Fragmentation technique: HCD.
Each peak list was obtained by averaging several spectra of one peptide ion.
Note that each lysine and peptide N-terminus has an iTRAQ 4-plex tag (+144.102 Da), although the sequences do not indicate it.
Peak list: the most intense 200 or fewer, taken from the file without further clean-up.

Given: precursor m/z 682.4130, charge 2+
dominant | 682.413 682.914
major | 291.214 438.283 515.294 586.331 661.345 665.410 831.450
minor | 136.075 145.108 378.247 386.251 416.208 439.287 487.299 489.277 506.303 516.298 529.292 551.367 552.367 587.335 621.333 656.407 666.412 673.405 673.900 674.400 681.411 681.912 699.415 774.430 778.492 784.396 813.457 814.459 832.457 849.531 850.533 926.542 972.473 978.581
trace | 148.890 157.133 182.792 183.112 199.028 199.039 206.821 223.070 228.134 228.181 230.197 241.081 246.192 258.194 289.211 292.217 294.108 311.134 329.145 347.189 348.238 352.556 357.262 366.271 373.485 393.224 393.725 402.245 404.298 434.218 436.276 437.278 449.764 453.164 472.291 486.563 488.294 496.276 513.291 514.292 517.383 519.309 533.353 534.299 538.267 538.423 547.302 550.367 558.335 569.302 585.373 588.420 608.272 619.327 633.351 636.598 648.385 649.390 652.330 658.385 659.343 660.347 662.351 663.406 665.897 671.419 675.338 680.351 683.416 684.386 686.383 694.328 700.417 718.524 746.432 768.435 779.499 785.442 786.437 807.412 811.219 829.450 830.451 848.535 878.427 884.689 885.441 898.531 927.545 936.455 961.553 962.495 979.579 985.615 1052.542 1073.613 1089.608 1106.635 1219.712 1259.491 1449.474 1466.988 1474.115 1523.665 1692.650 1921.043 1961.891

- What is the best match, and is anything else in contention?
  * LQEALNLFK: high

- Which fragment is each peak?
  145.11 cleaved tag; 228.13 internal-LN; 230.20 a1; 258.19 b1; 291.21 y1; 292.22 y1 isotope; 311.13 internal-QEA-H2O; 329.15 internal-QEA; 386.25 b2; 438.28 y2; 439.29 y2 isotope; 487.30 a3; 488.29 internal-LNLF; 515.29 b3; 516.30 b3 isotope; 533.35 y3-H2O; 551.37 y3; 552.37 y3 isotope; 558.34 a4; 569.30 b4-NH3; 586.33 b4; 587.34 b4 isotope; 648.39 y4-NH3; 649.39 y4-NH3 isotope; 665.41 y4; 666.41 y4 isotope; 671.42 a5; 673.41 prec-H2O++; 673.90 prec-NH3++; 674.40 prec-NH3++ isotope; 682.41 prec++; 682.91 prec++ isotope; 683.42 prec++ 2nd isotope; 699.42 b5; 700.42 b5 isotope; 778.49 y5; 779.50 y5 isotope; 813.46 b6; 814.46 b6 isotope; 849.53 y6; 850.53 y6 isotope; 926.54 b7; 927.55 b7 isotope; 961.55 y7-NH3; 978.58 y7; 979.58 y7 isotope; 1073.61 b8; 1089.61 y8-NH3; 1106.64 y8